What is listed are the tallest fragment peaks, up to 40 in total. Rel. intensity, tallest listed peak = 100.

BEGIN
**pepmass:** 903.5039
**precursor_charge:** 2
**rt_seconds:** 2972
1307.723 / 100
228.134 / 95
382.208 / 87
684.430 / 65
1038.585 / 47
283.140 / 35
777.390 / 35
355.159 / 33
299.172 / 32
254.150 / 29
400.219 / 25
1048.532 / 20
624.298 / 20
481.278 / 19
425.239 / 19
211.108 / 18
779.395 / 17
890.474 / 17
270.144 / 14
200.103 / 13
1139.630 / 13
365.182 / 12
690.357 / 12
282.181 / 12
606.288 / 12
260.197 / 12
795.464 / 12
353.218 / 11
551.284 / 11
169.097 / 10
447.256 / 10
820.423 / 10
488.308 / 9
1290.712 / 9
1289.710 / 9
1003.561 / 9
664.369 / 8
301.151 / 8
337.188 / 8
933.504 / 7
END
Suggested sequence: VQATVPATPEQPVLDLK (very high)
Elemental formula: C81H136N20O26; Mass error: -0.1 ppm; Bonds covered: 9 of 16; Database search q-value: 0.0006; Specificity: one end was not made by the enzyme; Residues whose order the peaks leave open: V1-Q2, P6-A7, P9-Q11, P12-V13, L14-D15, L16-K17
Labelled peaks:
ion	m/z
int PA	169.097
int QA	200.103
b2-NH3	211.108
b2	228.134
y2	260.197
int PAT	270.144
int QAT-H2O	283.140
b3	299.172
int QAT	301.151
int PEQ	355.159
b4-H2O	382.208
b4	400.219
int PVLD	425.239
b5-H2O	481.278
y4	488.308
int PEQPV	551.284
int PATPEQ	624.298
int PEQPVL	664.369
y6	684.430
y7-NH3	795.464
y9	1038.585
y10	1139.630
y12-H2O	1289.710
y12-H2O isotope	1290.712
y12	1307.723

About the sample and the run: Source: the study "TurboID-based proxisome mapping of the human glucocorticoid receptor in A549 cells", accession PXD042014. Organism of origin: Homo sapiens. The peptides come from proteins digested with trypsin. How were the spectra acquired? On Q Exactive HF, using HCD.